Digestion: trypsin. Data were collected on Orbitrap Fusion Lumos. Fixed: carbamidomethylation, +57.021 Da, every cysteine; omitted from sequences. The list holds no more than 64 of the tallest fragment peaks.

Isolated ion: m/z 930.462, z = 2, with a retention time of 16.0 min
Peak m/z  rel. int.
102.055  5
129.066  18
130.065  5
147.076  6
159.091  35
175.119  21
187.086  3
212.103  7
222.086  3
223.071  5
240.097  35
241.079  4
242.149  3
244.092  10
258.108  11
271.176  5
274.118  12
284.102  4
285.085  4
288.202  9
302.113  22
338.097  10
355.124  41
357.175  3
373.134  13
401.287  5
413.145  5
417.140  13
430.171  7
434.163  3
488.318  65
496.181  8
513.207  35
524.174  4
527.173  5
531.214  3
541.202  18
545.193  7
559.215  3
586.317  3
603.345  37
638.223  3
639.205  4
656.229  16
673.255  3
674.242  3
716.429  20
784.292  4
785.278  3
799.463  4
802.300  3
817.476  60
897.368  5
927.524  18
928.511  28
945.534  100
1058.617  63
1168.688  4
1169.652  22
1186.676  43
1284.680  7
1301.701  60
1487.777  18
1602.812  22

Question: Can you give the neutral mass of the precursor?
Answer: Take the m/z, subtract 1.00728, multiply what remains by 2, and you get 1858.909 Da.

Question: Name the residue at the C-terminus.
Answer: Arginine, i.e. R.

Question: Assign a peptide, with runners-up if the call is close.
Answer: EQDWDQIQTIDSLLR
Chance of being right: 0.99

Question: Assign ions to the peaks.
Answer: 102.055: a1; 159.091: immonium W; 175.119: y1; 240.097: b2-H2O; 241.079: b2-NH3; 242.149: int(QI); 244.092: int(QD); 258.108: b2; 271.176: y2-NH3; 274.118: int(DW-CO); 288.202: y2; 302.113: int(DW); 355.124: b3-H2O; 357.175: int(DQI); 373.134: b3; 401.287: y3; 417.140: int(DWD); 430.171: int(QDW); 488.318: y4; 541.202: b4-H2O; 559.215: b4; 586.317: y5-NH3; 603.345: y5; 656.229: b5-H2O; 674.242: b5; 716.429: y6; 784.292: b6-H2O; 785.278: b6-NH3; 799.463: y7-H2O; 802.300: b6; 817.476: y7; 897.368: b7-H2O; 927.524: y8-H2O; 928.511: y8-NH3; 945.534: y8; 1058.617: y9; 1169.652: y10-NH3; 1186.676: y10; 1284.680: y11-NH3; 1301.701: y11; 1487.777: y12; 1602.812: y13